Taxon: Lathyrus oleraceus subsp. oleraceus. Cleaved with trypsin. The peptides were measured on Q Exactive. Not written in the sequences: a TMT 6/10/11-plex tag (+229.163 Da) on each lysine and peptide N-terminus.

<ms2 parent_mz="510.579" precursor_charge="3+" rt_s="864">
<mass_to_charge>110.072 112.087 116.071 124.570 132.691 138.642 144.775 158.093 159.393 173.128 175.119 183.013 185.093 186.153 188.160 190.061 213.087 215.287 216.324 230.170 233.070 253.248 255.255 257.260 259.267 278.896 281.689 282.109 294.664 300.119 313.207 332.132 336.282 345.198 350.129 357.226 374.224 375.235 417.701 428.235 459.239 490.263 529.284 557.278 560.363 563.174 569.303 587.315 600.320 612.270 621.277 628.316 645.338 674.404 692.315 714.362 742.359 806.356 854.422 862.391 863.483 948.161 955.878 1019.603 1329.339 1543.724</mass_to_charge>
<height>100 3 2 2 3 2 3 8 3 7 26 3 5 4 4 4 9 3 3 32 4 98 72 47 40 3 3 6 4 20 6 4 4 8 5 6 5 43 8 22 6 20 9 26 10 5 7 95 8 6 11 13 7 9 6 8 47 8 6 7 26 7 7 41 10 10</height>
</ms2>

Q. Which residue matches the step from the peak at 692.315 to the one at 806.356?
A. A gap of 114.041 fits asparagine (N), residue mass 114.043.

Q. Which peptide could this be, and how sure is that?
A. M[Oxidation]DEANHPDSIR - secure

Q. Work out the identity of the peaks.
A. 175.119 = y1, 375.235 = y3, 490.263 = y4, 587.315 = y5, 621.277 = b3, 692.315 = b4, 806.356 = b5, 158.093 = y1-NH3, 357.226 = y3-H2O, 569.303 = y5-H2O, 428.235 = b2-CH4SO, 557.278 = b3-CH4SO, 628.316 = b4-CH4SO, 742.359 = b5-CH4SO, 282.109 = PDS-H2O internal, 300.119 = PDS internal, 110.072 = imm H, 112.087 = imm R-NH3, 230.170 = tag ion